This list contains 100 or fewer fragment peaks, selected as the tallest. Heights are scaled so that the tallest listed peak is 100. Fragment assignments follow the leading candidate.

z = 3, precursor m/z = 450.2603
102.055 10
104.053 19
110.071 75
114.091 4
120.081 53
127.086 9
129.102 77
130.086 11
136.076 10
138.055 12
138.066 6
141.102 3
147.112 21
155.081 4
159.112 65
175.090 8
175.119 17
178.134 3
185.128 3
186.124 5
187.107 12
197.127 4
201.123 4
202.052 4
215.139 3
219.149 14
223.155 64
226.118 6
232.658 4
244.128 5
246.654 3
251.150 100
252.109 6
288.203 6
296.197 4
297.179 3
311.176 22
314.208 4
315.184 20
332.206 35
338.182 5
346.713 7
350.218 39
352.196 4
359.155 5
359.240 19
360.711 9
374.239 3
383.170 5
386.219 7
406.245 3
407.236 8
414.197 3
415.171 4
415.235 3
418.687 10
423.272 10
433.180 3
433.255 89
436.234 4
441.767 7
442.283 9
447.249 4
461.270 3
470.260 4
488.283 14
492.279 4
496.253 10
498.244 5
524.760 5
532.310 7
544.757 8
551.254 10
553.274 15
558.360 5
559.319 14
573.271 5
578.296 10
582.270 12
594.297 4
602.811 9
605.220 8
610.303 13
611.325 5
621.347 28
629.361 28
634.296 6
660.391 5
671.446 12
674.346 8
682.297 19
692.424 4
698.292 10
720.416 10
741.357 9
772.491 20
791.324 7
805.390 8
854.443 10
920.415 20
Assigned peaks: 147.112 -> y1 +K, 374.239 -> y3 +NL, 461.270 -> y4 +S, 532.310 -> y5 +A, 629.361 -> y6 +P, 315.184 -> y6++, 246.654 -> b4++, 621.347 -> b5 +E, 311.176 -> b5++, 720.416 -> b6 +V, 360.711 -> b6++, 129.102 -> y1-H2O, 130.086 -> y1-NH3, 470.260 -> y9-NH3++, 352.196 -> b6-NH3++, 692.424 -> a6, 102.055 -> immonium E, 110.071 -> immonium H
Possible peptides:
#1 HRVVEVPASNLK 0.99
Mods: none | Formula: C59H101N19O17 | Monoisotopic mass: 1347.7623 Da | Precursor mass error: -2.4 ppm | Explained intensity: 25% | Bonds covered: 7 of 11 | Measured neutral mass: 1347.759 Da | Residues the ladder does not order: H1-V4, N10-L11
Probably mixed in: SVDKDMDAEAIR, charge 3, m/z 450.55; its peaks: 175.119 -> y1, 187.107 -> b2, 288.203 -> y2, 359.240 -> y3, 488.283 -> y4, 559.319 -> y5, 674.346 -> y6, 791.324 -> b7, 805.390 -> y7, 920.415 -> y8

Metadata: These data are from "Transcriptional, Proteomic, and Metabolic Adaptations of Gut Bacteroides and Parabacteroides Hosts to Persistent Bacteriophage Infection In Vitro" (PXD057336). Proteins were digested with trypsin. Fragment spectra were generated by HCD and measured on Orbitrap Exploris 480.